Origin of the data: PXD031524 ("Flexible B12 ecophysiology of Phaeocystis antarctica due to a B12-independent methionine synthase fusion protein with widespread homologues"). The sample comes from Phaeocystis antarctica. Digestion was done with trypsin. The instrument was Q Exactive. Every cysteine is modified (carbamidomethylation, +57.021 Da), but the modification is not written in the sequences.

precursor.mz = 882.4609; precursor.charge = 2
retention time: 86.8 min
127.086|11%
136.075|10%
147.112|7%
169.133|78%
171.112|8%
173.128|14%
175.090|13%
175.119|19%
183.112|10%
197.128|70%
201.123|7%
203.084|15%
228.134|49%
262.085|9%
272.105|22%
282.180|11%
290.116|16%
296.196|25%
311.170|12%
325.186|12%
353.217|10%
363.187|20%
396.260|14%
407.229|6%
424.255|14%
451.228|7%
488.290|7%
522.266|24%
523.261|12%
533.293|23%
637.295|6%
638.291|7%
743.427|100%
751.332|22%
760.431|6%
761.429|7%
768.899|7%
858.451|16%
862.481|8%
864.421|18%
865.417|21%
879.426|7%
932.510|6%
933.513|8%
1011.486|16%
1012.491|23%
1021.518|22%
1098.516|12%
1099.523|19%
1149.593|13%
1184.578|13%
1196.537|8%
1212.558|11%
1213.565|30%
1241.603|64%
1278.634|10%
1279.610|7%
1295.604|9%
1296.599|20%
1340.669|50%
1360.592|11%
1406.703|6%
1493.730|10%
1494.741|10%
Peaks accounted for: {"136.075": "immonium Y", "147.112": "y(1)", "228.134": "b(2)", "296.196": "int. PVV", "311.170": "int. NPV", "325.186": "b(3)", "353.217": "int. PVVG", "363.187": "y(3)", "396.260": "a(4)", "407.229": "b(4)-NH3", "424.255": "b(4)", "533.293": "y(5)", "743.427": "y(7)", "768.899": "y(14)++", "858.451": "y(8)", "1184.578": "y(10)", "1241.603": "y(11)", "1340.669": "y(12)"}
Candidates, best first:
1. LNPVVGYYDPLGLSEK (secure, 99%)
Mods: none
Formula: C82H126N18O25
Precursor error: -3.9 ppm
Cleavages seen: 10 of 15
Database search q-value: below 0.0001
From protein: Uncharacterized protein (PANT1444_LOCUS3159, A0A6T7NWX1)
Protein positions: 59-74
Protein's organism: Phaeocystis antarctica
Observed mass: 1762.907 Da